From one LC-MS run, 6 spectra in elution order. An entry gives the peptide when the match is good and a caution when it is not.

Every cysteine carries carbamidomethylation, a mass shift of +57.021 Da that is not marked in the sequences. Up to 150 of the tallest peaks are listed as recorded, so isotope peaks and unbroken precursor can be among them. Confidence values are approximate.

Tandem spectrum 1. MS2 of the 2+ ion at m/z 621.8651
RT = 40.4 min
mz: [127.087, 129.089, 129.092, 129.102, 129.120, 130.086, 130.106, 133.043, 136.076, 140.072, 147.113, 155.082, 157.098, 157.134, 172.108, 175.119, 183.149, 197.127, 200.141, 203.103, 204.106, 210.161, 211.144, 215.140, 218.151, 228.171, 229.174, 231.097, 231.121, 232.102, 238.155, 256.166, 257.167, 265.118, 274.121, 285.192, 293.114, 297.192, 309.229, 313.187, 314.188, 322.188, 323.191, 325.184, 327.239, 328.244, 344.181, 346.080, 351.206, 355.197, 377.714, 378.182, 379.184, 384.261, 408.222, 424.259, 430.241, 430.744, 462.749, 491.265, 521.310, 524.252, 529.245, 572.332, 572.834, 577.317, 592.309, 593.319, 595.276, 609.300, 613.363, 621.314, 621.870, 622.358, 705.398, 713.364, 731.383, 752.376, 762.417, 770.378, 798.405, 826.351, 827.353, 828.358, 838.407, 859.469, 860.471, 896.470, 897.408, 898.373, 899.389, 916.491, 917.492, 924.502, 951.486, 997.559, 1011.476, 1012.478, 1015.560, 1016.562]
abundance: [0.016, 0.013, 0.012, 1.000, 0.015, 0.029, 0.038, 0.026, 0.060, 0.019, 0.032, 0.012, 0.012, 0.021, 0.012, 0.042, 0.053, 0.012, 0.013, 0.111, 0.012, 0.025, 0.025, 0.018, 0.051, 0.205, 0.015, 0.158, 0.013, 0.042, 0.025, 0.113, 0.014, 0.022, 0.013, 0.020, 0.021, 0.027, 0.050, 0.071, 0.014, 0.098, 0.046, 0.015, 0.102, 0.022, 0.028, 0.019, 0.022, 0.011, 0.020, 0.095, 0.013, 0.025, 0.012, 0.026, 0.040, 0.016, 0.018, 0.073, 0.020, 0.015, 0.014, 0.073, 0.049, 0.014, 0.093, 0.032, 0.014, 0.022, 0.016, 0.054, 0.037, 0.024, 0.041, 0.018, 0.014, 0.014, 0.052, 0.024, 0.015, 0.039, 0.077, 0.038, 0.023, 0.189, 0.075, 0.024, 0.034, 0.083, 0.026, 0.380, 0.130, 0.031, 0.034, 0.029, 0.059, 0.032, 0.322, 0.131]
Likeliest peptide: VKVGPGLTLCAK
Assignment confidence: very high
Ion assignments:
  147.113 y1
  218.151 y2
  378.182 y3
  491.265 y4
  592.309 y5
  705.398 y6
  762.417 y7
  859.469 y8
  430.241 y8 2+
  916.491 y9
  1015.560 y10
  572.332 y11 2+
  228.171 b2
  327.239 b3
  384.261 b4
  129.102 y1-H2O
  130.086 y1-NH3
  200.141 y2-H2O
  997.559 y10-H2O
  210.161 b2-H2O
  211.144 b2-NH3
  309.229 b3-H2O
  521.310 b6-NH3
  621.870 prec 2+
  127.087 int. GP-CO
  155.082 int. GP
  157.098 int. VG
  197.127 int. LT-H2O
  215.140 int. LT
  274.121 int. LC
  285.192 int. KVG
  325.184 int. GPGL
  133.043 imm. C(cam)
  130.106 y1-H2O isotope
  229.174 b2 isotope
  328.244 b3 isotope
  379.184 y3 isotope
  430.744 y8 2+ isotope
  572.834 y11 2+ isotope
  860.471 y8 isotope
  917.492 y9 isotope
  1016.562 y10 isotope

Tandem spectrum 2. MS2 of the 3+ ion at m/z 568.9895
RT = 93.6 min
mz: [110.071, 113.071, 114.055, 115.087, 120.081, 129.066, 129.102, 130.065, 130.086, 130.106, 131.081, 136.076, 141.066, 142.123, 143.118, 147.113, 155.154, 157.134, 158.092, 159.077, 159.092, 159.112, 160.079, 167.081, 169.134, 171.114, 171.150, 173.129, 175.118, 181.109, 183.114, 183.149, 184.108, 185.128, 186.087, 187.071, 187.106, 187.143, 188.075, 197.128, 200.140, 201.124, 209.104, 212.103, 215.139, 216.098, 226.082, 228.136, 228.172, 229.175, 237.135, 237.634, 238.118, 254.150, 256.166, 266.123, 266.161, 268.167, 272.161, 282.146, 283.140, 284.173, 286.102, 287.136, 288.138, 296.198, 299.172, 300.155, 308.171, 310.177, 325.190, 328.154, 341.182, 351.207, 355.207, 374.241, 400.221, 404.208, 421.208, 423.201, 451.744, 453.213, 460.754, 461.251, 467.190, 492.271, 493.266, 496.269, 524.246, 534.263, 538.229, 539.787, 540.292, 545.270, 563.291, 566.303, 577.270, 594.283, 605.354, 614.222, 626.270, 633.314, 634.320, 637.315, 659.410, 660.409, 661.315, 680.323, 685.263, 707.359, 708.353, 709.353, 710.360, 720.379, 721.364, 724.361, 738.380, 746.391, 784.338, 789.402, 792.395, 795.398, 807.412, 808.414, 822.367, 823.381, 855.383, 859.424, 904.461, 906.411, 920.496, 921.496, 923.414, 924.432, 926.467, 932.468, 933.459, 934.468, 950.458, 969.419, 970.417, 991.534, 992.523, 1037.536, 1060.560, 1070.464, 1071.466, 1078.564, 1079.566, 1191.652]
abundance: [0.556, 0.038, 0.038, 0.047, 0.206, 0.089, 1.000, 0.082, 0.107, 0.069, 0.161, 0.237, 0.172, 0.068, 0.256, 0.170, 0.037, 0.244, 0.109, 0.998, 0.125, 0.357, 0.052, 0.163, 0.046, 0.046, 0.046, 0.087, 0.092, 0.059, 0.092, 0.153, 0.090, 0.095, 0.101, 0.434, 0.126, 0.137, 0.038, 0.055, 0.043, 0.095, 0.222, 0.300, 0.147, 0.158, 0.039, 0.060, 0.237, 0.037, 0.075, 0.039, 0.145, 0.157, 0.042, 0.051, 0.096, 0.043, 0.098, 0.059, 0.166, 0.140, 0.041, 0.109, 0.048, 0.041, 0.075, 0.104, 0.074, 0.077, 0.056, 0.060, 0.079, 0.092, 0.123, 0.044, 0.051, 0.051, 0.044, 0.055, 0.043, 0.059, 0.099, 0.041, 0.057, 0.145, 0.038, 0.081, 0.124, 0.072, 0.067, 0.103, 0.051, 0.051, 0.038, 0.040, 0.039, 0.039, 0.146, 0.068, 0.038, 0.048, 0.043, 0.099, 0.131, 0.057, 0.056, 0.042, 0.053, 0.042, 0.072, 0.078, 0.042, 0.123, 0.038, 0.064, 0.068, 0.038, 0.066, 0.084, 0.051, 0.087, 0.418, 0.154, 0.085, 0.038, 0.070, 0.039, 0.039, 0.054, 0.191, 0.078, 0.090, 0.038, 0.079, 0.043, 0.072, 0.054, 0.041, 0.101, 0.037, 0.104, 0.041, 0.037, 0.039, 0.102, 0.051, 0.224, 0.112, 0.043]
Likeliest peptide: GIQDKLDYITALNIK
Assignment confidence: high
Ion assignments:
  147.113 y1
  374.241 y3
  659.410 y6
  171.114 b2
  299.172 b3
  129.102 y1-H2O
  130.086 y1-NH3
  282.146 b3-NH3
  143.118 a2
  136.076 imm. Y
  130.106 y1-H2O isotope
  660.409 y6 isotope

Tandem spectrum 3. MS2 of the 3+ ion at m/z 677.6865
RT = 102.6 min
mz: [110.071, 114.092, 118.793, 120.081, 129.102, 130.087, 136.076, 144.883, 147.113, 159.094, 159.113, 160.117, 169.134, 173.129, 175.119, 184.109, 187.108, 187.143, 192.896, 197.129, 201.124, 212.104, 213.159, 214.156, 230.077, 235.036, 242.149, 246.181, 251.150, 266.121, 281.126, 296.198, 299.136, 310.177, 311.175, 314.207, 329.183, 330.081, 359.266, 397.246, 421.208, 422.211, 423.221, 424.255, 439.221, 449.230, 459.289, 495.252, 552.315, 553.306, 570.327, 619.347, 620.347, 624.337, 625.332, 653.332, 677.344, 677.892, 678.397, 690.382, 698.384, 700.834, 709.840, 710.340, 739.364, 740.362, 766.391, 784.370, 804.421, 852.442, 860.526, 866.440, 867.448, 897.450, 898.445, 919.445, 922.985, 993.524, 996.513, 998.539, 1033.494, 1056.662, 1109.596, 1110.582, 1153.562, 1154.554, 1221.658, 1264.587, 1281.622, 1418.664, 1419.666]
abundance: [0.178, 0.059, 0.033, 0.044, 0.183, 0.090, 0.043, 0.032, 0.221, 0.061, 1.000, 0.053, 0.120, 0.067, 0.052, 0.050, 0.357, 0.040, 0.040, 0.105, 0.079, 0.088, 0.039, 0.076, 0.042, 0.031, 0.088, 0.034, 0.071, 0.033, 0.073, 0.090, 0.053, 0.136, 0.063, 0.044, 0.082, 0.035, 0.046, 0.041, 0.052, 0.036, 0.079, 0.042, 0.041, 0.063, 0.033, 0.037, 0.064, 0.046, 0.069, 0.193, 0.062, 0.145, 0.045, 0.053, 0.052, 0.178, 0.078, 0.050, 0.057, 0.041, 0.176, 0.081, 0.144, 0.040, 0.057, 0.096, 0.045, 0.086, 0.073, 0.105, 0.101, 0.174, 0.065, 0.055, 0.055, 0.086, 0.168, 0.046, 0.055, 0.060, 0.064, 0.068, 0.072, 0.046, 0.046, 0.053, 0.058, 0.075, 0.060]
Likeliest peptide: QLSIQISDINDNAPVFEK
Assignment confidence: very high
Ion assignments:
  147.113 y1
  423.221 y3
  619.347 y5
  310.177 y5 2+
  690.382 y6
  804.421 y7
  919.445 y8
  1033.494 y9
  242.149 b2
  329.183 b3
  570.327 b5
  998.539 b9
  129.102 y1-H2O
  130.087 y1-NH3
  311.175 b3-H2O
  424.255 b4-H2O
  552.315 b5-H2O
  553.306 b5-NH3
  214.156 a2
  296.198 int. LSI-H2O
  314.207 int. LSI
  120.081 imm. F
  620.347 y5 isotope

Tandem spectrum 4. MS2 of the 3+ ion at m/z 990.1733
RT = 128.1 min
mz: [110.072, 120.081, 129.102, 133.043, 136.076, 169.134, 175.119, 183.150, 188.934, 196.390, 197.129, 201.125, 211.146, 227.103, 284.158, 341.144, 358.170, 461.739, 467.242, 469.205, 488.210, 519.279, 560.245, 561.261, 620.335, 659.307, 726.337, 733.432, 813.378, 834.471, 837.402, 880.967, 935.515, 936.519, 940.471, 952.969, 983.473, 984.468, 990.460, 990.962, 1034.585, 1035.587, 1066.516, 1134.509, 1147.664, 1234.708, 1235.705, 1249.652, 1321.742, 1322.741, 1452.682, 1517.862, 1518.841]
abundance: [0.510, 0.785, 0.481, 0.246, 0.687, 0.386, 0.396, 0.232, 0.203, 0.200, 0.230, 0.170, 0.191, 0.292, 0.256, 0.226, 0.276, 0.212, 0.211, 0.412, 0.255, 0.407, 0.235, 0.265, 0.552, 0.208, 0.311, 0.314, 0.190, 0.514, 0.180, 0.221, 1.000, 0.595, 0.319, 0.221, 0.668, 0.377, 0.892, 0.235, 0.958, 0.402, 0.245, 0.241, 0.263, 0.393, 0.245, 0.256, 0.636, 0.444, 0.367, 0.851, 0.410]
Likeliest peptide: AKEQTFMFPENQPVSSLVTTITGSSLR
Assignment confidence: high
Ion assignments:
  175.119 y1
  519.279 y5
  620.335 y6
  733.432 y7
  834.471 y8
  935.515 y9
  1034.585 y10
  1147.664 y11
  1234.708 y12
  1321.742 y13
  1517.862 y15
  983.473 b8
  726.337 b12 2+
  169.134 int. PV-CO
  197.129 int. PV
  201.125 int. SL
  227.103 int. PE
  341.144 int. PEN
  469.205 int. PENQ
  120.081 imm. F
  936.519 y9 isotope
  984.468 b8 isotope
  1035.587 y10 isotope
  1235.705 y12 isotope
  1322.741 y13 isotope

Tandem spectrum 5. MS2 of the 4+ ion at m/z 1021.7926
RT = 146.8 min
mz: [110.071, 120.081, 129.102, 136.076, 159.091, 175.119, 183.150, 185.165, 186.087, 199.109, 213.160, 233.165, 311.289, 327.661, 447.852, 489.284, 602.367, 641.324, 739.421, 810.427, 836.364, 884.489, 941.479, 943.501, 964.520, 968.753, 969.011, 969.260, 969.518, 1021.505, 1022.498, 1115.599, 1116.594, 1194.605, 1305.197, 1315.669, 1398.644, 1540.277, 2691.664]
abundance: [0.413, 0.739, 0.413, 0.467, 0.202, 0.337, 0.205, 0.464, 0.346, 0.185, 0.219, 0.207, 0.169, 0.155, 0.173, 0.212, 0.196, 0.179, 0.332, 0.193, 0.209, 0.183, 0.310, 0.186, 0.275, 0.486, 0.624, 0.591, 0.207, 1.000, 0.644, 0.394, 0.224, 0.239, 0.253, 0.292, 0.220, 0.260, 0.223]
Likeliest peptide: VLPAGLFAHTPCLVGLSLTHNQLETVAEGTFAHLSNLR
Assignment confidence: low
Ion assignments:
  175.119 y1
  489.284 y4
  602.367 y5
  739.421 y6
  1115.599 y10
  1315.669 y12
  943.501 y17 2+
  968.753 y36 4+
  213.160 b2
  185.165 a2
  110.071 imm. H
  120.081 imm. F
  969.011 y36 4+ isotope
  969.260 y36 4+ 2nd isotope
  969.518 y36 4+ 3rd isotope
  1116.594 y10 isotope

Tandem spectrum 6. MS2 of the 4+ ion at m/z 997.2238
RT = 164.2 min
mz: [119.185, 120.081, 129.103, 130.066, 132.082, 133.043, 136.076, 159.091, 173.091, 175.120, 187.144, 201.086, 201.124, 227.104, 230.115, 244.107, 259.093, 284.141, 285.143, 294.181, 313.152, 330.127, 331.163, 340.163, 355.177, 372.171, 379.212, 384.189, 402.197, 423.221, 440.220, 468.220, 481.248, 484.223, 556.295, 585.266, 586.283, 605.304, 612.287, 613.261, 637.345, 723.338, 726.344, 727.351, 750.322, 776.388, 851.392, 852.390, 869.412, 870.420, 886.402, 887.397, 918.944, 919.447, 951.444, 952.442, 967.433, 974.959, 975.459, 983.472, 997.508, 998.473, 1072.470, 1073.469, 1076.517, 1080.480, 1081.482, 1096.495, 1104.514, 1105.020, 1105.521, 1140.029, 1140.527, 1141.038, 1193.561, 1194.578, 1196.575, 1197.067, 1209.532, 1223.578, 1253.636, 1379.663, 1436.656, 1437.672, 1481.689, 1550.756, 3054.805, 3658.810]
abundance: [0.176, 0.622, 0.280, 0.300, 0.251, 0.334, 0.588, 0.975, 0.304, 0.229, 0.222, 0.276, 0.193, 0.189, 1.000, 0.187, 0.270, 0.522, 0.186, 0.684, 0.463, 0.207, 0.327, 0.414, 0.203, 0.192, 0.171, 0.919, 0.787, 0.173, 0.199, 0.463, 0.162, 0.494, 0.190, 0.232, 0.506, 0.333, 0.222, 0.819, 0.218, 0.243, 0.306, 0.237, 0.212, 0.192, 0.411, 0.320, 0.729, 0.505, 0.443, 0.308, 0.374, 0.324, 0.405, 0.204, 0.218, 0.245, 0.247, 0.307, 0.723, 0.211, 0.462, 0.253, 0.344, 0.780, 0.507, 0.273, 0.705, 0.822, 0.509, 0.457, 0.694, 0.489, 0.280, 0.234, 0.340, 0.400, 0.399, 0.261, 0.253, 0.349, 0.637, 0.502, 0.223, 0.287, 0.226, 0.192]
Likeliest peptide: TQTAPGGQGAPWAEELLAGWQSAELGGLHWGQDYEFK
Assignment confidence: very high
Ion assignments:
  294.181 y2
  423.221 y3
  586.283 y4
  886.402 y7
  1072.470 y8
  1209.532 y9
  1379.663 y11
  1436.656 y12
  918.944 y16 2+
  1104.514 y19 2+
  1140.029 y20 2+
  1196.575 y21 2+
  230.115 b2
  331.163 b3
  402.197 b4
  869.412 b10
  1223.578 b13
  1481.689 b15
  1550.756 b30 2+
  129.103 y1-H2O
  313.152 b3-H2O
  384.189 b4-H2O
  481.248 b5-H2O
  723.338 b8-H2O
  851.392 b10-H2O
  173.091 int. TA
  201.086 int. AE
  244.107 int. GW
  259.093 int. EE
  284.141 int. PW
  340.163 int. PGGQ
  355.177 int. APW
  468.220 int. PGGQGA
  484.223 int. PWAE
  613.261 int. PWAEE
  726.344 int. PWAEEL
  120.081 imm. F
  136.076 imm. Y
  159.091 imm. W
  285.143 int. PW isotope
  727.351 int. PWAEEL isotope
  852.390 b10-H2O isotope
  870.420 b10 isotope
  919.447 y16 2+ isotope
  1073.469 y8 isotope
  1105.020 y19 2+ isotope
  1105.521 y19 2+ 2nd isotope
  1140.527 y20 2+ isotope
  1141.038 y20 2+ 2nd isotope
  1197.067 y21 2+ isotope
  1437.672 y12 isotope

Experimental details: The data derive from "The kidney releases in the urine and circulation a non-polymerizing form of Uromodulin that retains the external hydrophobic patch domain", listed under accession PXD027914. Sample species: Homo sapiens. The study asks whether a non-polymerizing form of uromodulin that keeps the external hydrophobic patch (THP+EHP) exists in urine and serum. Uromodulin was immunoprecipitated from human urine (after removing polymerizing THP) or from serum and digested with trypsin or chymotrypsin to map its C terminus by LC-MS/MS with different fragmentation modes. Experimental condition: material: urine; method: Orbitrap Exploris 480, FAIMS 3 compensation voltages, 180 min gradient. Digestion enzyme: trypsin. Fragmentation used: HCD.